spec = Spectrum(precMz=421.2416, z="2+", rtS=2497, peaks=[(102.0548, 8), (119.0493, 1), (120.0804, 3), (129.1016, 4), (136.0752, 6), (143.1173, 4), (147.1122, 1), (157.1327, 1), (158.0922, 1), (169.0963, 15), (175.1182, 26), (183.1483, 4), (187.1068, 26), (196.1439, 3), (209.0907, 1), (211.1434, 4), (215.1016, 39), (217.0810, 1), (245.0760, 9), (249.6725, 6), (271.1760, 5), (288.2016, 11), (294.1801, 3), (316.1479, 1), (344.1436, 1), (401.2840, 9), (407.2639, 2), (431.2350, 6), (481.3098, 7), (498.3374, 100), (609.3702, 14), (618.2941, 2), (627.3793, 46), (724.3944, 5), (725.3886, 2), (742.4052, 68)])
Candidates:
1. VDEPIIR [confident]
PTMs: none | Elemental formula: C37H64N10O12 | Monoisotopic mass: 840.4705 Da | Mass error: -2.2 ppm | Intensity explained: 88% | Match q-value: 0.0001 | Protein match: Na(+)-translocating NADH-quinone reductase subunit F (nqrF, Q9X4Q8) | Taxon: Vibrio cholerae | Precursor neutral mass: 840.469 Da | Order not fixed by the main ion series: none
Interpreted peaks: 175.1182 = y1 +R, 288.2016 = y2 +I, 401.2840 = y3 +I, 498.3374 = y4 +P, 249.6725 = y4++, 627.3793 = y5 +E, 742.4052 = y6 +D, 215.1016 = b2 +VD, 344.1436 = b3 +E, 158.0922 = y1-NH3, 271.1760 = y2-NH3, 481.3098 = y4-NH3, 609.3702 = y5-H2O, 724.3944 = y6-H2O, 187.1068 = a2, 316.1479 = a3, 183.1483 = internal PI-CO, 211.1434 = internal PI, 217.0810 = internal DE-CO, 245.0760 = internal DE, 102.0548 = imm(E)

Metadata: The sample is from Vibrio cholerae O1 biovar El Tor str. N16961. Conditions of this sample: material: cell lysate immunoprecipitate; genotype: wild type with SPA-tagged vcdP over-expression plasmid; treatment: anti-FLAG pull-down; medium: LB; time: mid-log phase. Digestion: trypsin. Setup: Q Exactive Plus, HCD.